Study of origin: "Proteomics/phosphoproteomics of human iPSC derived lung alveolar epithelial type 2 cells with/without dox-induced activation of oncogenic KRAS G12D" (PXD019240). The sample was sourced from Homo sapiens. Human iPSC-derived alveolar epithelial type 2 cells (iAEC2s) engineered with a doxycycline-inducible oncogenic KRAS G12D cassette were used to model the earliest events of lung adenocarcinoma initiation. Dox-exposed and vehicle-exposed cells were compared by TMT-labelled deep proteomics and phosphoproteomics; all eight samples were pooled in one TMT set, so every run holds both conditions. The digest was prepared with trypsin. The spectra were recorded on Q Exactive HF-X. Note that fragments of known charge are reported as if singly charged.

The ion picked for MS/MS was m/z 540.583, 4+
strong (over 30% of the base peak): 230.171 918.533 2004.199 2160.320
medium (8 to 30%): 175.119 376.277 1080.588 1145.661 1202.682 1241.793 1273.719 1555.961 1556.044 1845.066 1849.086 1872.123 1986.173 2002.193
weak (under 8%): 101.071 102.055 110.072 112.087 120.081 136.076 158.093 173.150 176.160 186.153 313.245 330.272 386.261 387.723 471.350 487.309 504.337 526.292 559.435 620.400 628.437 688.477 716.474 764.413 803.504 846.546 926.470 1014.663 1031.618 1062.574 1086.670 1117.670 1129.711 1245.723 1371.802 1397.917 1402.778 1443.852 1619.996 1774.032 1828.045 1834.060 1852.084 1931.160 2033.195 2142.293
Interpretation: (tmt)-K(tmt)ESDLNGAQIK(tmt)LR
Chance of being right: 99%
Modifications: a TMT 6/10/11-plex tag on the N-terminus, a TMT 6/10/11-plex tag on K1 and a TMT 6/10/11-plex tag on K11 | Formula: C86[13C]12H170N23[15N]3O27 | Calculated monoisotopic mass: 2158.3042 Da | Explained intensity: 35% | Bonds covered: 9 of 12 | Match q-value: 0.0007 | Protein match: Lamin-B1 (LMNB1, P20700) | Taxon: Homo sapiens
Labelled peaks: 101.071 -> immonium Q, 102.055 -> immonium E, 112.087 -> immonium R-NH3, 158.093 -> y1-NH3, 175.119 -> y1, 230.171 -> intact tag, 559.435 -> a1, 628.437 -> y3-NH3, 688.477 -> a2, 716.474 -> b2, 803.504 -> b3, 918.533 -> b4, 1014.663 -> y7, 1031.618 -> b5, 1117.670 -> a6, 1145.661 -> b6, 1202.682 -> b7, 1241.793 -> y9, 1245.723 -> a8, 1273.719 -> b8, 1443.852 -> y11, 1872.123 -> b11